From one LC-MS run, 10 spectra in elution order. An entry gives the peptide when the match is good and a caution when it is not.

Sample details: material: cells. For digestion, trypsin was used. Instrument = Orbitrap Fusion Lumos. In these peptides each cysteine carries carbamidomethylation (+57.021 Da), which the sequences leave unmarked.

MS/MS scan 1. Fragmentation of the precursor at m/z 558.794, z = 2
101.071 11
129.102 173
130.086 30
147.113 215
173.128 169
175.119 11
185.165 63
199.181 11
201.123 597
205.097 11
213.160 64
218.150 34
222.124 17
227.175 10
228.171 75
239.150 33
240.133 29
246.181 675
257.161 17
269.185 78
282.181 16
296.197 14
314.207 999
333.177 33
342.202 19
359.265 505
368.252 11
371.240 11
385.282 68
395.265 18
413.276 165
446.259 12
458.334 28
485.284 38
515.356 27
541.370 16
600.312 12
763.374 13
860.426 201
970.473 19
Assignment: KQPYDNPVR
Estimated confidence: highly likely
Alternative assignments: nothing close
Assignments:
* 101.071 = imm Q
* 175.119 = y1
* 239.150 = b2-H2O
* 240.133 = b2-NH3
* 257.161 = b2
* 371.240 = y3
* 485.284 = y4
* 600.312 = y5
* 763.374 = y6
* 860.426 = y7
* 970.473 = y8-H2O

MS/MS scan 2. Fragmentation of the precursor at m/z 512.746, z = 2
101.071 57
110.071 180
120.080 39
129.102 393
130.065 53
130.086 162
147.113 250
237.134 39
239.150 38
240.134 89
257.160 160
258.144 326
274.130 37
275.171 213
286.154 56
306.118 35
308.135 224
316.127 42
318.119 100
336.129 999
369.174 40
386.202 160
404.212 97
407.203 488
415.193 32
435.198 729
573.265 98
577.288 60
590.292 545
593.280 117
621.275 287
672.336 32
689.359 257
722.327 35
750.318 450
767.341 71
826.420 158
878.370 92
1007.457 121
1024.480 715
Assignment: (pyro)-QSHVWEQK
Estimated confidence: almost certain
Alternative assignments: nothing close
Assignments:
* 101.071 = imm Q
* 110.071 = imm H
* 129.102 = y1-H2O
* 130.086 = y1-NH3
* 147.113 = y1
* 237.134 = int HV
* 257.160 = y2-H2O
* 258.144 = y2-NH3
* 275.171 = y2
* 286.154 = int VW
* 308.135 = a3
* 316.127 = int WE
* 318.119 = b3-H2O
* 336.129 = b3
* 386.202 = y3-H2O
* 404.212 = y3
* 407.203 = a4
* 415.193 = int VWE
* 435.198 = b4
* 573.265 = y4-NH3
* 590.292 = y4
* 593.280 = a5
* 621.275 = b5
* 672.336 = y5-NH3
* 689.359 = y5
* 722.327 = a6
* 750.318 = b6
* 826.420 = y6
* 878.370 = b7
* 1024.480 = prec

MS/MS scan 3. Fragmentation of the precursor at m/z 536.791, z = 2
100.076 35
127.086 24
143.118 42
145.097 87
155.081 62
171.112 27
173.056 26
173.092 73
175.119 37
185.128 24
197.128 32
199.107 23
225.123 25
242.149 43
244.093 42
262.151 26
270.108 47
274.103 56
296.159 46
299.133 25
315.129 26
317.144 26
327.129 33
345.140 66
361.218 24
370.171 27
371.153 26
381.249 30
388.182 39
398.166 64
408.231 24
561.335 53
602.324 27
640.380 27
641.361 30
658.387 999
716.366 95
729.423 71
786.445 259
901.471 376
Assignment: ATNGAPSLVSR
Estimated confidence: almost certain
Alternative assignments: nothing close
Assignments:
* 145.097 = a2
* 155.081 = b2-H2O
* 173.092 = b2
* 175.119 = y1
* 262.151 = y2
* 270.108 = b3-NH3
* 327.129 = b4-NH3
* 361.218 = y3
* 398.166 = b5-NH3
* 561.335 = y5
* 640.380 = y6-H2O
* 641.361 = y6-NH3
* 658.387 = y6
* 729.423 = y7
* 786.445 = y8

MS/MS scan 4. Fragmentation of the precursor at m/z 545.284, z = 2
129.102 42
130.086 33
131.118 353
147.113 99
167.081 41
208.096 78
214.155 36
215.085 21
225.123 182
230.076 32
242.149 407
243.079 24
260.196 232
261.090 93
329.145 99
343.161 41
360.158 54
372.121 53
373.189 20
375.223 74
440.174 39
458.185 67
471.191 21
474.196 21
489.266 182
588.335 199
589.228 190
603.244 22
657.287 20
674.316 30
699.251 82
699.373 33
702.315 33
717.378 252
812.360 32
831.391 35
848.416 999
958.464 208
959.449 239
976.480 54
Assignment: LQMEVNDIK
Estimated confidence: almost certain
Alternative assignments: nothing close
Assignments:
* 129.102 = y1-H2O
* 130.086 = y1-NH3
* 147.113 = y1
* 214.155 = a2
* 225.123 = b2-NH3
* 230.076 = int ND
* 242.149 = b2
* 243.079 = int ME-H2O
* 260.196 = y2
* 261.090 = int ME
* 329.145 = int VND
* 343.161 = int EVN
* 360.158 = int MEV
* 373.189 = b3
* 375.223 = y3
* 458.185 = int EVND
* 489.266 = y4
* 588.335 = y5
* 699.373 = y6-H2O
* 717.378 = y6
* 812.360 = b7-H2O
* 831.391 = y7-NH3
* 848.416 = y7
* 958.464 = y8-H2O
* 959.449 = y8-NH3
* 976.480 = y8

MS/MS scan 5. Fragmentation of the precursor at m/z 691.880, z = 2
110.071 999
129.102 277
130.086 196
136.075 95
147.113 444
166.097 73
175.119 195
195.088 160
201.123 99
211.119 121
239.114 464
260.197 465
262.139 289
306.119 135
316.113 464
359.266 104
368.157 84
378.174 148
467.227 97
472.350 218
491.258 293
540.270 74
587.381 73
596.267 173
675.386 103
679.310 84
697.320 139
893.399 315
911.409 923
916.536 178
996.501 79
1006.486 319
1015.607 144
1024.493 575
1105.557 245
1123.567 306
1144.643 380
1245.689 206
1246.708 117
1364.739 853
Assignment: HTEVETVDLVLK
Estimated confidence: almost certain
Alternative assignments: nothing close
Assignments:
* 110.071 = imm H
* 129.102 = y1-H2O
* 130.086 = y1-NH3
* 147.113 = y1
* 201.123 = int TV
* 211.119 = a2
* 239.114 = b2
* 260.197 = y2
* 359.266 = y3
* 368.157 = b3
* 467.227 = b4
* 472.350 = y4
* 587.381 = y5
* 596.267 = b5
* 679.310 = b6-H2O
* 697.320 = b6
* 893.399 = b8-H2O
* 911.409 = b8
* 916.536 = y8
* 996.501 = a9
* 1006.486 = b9-H2O
* 1015.607 = y9
* 1024.493 = b9
* 1105.557 = b10-H2O
* 1123.567 = b10
* 1144.643 = y10
* 1245.689 = y11

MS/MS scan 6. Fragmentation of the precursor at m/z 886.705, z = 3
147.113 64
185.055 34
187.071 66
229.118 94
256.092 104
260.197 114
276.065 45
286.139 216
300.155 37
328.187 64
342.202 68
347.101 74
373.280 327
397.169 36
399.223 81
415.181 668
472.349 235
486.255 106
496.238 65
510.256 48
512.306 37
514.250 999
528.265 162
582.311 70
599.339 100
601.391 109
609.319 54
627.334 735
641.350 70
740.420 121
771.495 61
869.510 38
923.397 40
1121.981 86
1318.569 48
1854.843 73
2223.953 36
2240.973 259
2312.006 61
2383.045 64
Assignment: DCAAPCEPARPDGSMFFSQEETR
Estimated confidence: about even
Alternative assignments: nothing close
Assignments:
* 276.065 = b2
* 347.101 = b3
* 1318.569 = y11
* 1854.843 = y16
* 2223.953 = y19-NH3
* 2240.973 = y19
* 2312.006 = y20
* 2383.045 = y21

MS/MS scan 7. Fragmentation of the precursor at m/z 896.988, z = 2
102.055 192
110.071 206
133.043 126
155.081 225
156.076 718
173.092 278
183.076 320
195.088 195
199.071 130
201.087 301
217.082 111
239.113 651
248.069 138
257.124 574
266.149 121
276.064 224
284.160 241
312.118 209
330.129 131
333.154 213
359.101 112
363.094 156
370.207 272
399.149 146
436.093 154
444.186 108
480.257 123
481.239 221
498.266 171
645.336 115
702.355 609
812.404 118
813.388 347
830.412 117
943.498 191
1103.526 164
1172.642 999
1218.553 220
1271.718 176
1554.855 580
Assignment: THPSVVPGSIAFSLPQR
Estimated confidence: about even
Alternative assignments: nothing close
Assignments:
* 110.071 = imm H
* 239.113 = b2
* 266.149 = int PSV-H2O
* 284.160 = int PSV
* 1172.642 = y11
* 1271.718 = y12
* 1554.855 = y15

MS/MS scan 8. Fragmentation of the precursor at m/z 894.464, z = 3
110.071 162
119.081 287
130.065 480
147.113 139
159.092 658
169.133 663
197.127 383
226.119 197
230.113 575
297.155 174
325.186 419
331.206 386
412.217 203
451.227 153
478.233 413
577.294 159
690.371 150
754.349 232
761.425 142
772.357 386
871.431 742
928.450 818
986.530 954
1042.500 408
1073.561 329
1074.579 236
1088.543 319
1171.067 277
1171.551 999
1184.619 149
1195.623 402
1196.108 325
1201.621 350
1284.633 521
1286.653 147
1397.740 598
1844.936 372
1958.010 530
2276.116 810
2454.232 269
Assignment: HALESSFVGWGLPVQSPQALVAMEK
Estimated confidence: almost certain
Alternative assignments: nothing close
Assignments:
* 110.071 = imm H
* 147.113 = y1
* 159.092 = imm W
* 169.133 = int PV-CO
* 197.127 = int PV
* 226.119 = b4 2+
* 297.155 = int PQA
* 325.186 = int PVQ
* 412.217 = int PVQS
* 451.227 = b4
* 478.233 = y4
* 577.294 = y5
* 690.371 = y13-H2O 2+
* 754.349 = b7-H2O
* 761.425 = y7
* 772.357 = b7
* 871.431 = b8
* 928.450 = b9
* 986.530 = y9
* 1073.561 = y10
* 1171.551 = b11
* 1201.621 = y11
* 1284.633 = b12
* 1397.740 = y13

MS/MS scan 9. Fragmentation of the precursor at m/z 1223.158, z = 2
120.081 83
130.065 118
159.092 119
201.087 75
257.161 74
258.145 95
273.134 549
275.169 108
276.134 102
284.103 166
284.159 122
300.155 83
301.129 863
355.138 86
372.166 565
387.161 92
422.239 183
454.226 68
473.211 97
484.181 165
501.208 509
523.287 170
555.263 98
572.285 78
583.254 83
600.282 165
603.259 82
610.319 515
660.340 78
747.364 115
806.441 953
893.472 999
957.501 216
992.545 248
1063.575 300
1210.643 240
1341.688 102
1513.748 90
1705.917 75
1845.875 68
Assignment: GQIQEAIALINSLHPELLDTNR
Estimated confidence: about even
Alternative assignments: nothing close
Assignments:
* 957.501 = y8
* 1705.917 = y15

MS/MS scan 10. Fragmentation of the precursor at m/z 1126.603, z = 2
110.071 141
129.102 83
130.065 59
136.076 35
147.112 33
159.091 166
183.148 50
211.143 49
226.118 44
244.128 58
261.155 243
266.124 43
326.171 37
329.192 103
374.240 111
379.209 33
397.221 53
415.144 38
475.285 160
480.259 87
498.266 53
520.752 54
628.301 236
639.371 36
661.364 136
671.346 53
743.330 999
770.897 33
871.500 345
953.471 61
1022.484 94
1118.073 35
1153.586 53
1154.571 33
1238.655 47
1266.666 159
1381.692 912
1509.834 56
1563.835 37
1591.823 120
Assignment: ATRPSDDPLSLLDPLWTLNK
Estimated confidence: almost certain
Alternative assignments: nothing close
Assignments:
* 129.102 = y1-H2O
* 147.112 = y1
* 159.091 = imm W
* 183.148 = int PL-CO
* 211.143 = int PL
* 244.128 = y2-NH3
* 261.155 = y2
* 326.171 = int DPL
* 329.192 = b3
* 374.240 = y3
* 397.221 = int PLW
* 415.144 = int PSDD
* 475.285 = y4
* 498.266 = int PLWT
* 520.752 = b10 2+
* 628.301 = b6
* 639.371 = int PLSLLD
* 661.364 = y5
* 743.330 = b7
* 871.500 = y7
* 953.471 = b9
* 1022.484 = b10-H2O
* 1118.073 = prec-NH3 2+
* 1153.586 = b11
* 1266.666 = b12
* 1381.692 = b13
* 1563.835 = a15
* 1591.823 = b15